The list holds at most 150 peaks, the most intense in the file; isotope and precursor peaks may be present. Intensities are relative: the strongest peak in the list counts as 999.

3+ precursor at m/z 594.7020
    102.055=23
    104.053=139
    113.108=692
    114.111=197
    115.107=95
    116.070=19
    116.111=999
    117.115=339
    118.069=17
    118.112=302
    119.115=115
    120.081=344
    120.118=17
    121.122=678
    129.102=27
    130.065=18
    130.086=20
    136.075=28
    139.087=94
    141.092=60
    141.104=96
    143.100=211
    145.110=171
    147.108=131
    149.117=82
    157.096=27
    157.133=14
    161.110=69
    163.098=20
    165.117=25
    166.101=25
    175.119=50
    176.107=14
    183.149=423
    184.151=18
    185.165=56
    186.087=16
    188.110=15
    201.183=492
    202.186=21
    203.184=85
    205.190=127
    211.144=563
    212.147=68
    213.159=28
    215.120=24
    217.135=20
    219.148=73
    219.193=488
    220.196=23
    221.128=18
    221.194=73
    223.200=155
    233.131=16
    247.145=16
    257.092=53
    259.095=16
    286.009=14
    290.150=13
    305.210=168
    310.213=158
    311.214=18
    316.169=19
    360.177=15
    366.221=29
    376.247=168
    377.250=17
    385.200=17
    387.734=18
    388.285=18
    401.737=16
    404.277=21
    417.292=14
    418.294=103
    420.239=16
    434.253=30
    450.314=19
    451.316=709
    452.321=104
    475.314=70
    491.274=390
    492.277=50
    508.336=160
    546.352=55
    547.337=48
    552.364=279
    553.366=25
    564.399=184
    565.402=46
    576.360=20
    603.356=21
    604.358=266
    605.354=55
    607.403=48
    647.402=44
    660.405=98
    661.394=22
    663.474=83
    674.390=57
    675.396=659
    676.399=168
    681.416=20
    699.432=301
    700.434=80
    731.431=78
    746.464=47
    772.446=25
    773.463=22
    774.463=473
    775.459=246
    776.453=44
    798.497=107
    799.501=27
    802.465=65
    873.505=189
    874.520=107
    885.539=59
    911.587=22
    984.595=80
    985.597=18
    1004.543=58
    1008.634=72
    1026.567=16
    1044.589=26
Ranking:
* [+304.2054]-ADIAVPLVFTK[+304.2054] [almost certain, 99%]
Modifications: an iTRAQ 8-plex tag on the N-terminus and an iTRAQ 8-plex tag on K11
Molecular formula: C70[13C]14H140N18[15N]2O21
Precursor mass error: -4.0 ppm
Share of listed intensity explained: 54%
Bond coverage: 10 of 10
Neutral mass: 1781.084 Da
Explained peaks: reporter ion (113.108), reporter ion (114.111), reporter ion (115.107), reporter ion (116.111), reporter ion (117.115), reporter ion (118.112), reporter ion (119.115), reporter ion (120.118), reporter ion (121.122), whole tag (305.210), int. VPL (310.213), int. VPL isotope (311.214), b1 (376.247), b1 isotope (377.250), y1 (451.316), y1 isotope (452.321), b2 (491.274), b2 isotope (492.277), y2 (552.364), y2 isotope (553.366), a3 (576.360), b3 (604.358), a4 (647.402), b4 (675.396), b4 isotope (676.399), y3-H2O (681.416), y3 (699.432), y3 isotope (700.434), a5 (746.464), b5 (774.463), y4 (798.497), y4 isotope (799.501), y5 (911.587), b7 (984.595), b7 isotope (985.597), y6 (1008.634)

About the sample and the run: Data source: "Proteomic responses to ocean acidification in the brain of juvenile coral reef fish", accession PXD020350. Sampled organism(s): Acanthochromis polyacanthus. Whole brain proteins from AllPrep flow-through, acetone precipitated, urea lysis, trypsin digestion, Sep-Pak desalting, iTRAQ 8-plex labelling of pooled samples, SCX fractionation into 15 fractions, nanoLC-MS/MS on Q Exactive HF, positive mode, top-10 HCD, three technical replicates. Sample conditions: material: whole brain; time: juvenile, 5 weeks old; extract: protein, tryptic peptides, SCX fractionated; mixed channels: control and elevated CO2 (short-term, long-term, inter-generational) for sensitive and tolerant parental phenotypes. The peptides result from digestion with trypsin. The instrument used was Q Exactive HF.